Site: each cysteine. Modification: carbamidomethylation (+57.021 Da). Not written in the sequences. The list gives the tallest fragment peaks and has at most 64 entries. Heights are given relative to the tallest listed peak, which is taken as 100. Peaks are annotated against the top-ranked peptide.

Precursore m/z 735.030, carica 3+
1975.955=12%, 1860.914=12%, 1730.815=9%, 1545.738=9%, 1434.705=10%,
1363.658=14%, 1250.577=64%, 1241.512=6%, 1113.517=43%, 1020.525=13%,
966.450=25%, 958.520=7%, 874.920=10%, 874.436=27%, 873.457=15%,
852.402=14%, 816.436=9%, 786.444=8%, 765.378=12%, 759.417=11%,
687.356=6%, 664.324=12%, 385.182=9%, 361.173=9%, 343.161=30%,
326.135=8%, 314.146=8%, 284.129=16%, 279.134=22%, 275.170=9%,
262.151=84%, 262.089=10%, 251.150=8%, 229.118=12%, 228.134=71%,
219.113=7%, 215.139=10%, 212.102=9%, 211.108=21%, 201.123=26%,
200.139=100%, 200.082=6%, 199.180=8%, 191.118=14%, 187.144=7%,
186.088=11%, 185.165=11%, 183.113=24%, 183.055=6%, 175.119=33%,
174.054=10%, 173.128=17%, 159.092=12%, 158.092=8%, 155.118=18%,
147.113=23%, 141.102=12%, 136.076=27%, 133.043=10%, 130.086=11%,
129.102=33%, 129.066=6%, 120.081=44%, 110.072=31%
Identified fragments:
175.119: y1 +R
262.151: y2 +S
664.324: y6
765.378: y7 +T
852.402: y8 +S
966.450: y9 +N
1113.517: y10 +F
1250.577: y11 +H
1363.658: y12 +L
1434.705: y13 +A
1860.914: y17
1975.955: y18 +D
228.134: b2 +NL
343.161: b3 +D
158.092: y1-NH3
1545.738: y14-NH3
1730.815: y16-NH3
211.108: b2-NH3
326.135: b3-NH3
200.139: a2
173.128: internal SL-CO
183.113: internal SL-H2O
186.088: internal GQ
201.123: internal SL
229.118: internal LD
251.150: internal LH
314.146: internal GQQ
385.182: internal GQQA
110.072: imm. H
120.081: imm. F
Top candidate: NLDIGQQALHFNSTSSLDSR (0.99)
PTMs: none | Formula: C92H147N29O34 | Theoretical neutral mass: 2202.0665 Da | Matched intensity: 65%

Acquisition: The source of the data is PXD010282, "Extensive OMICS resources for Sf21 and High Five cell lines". The study's record names Spodoptera frugiperda and Trichoplusia ni. Experimental condition: strain: Sf21; material: cells; extract: tryptic peptides, high pH reversed-phase prefractionated; method: MaxQuant Andromeda peak list, HCD FTMS. Proteolysis was carried out with trypsin. Fragment peaks have been charge-reduced to 1+ wherever their charge could be determined.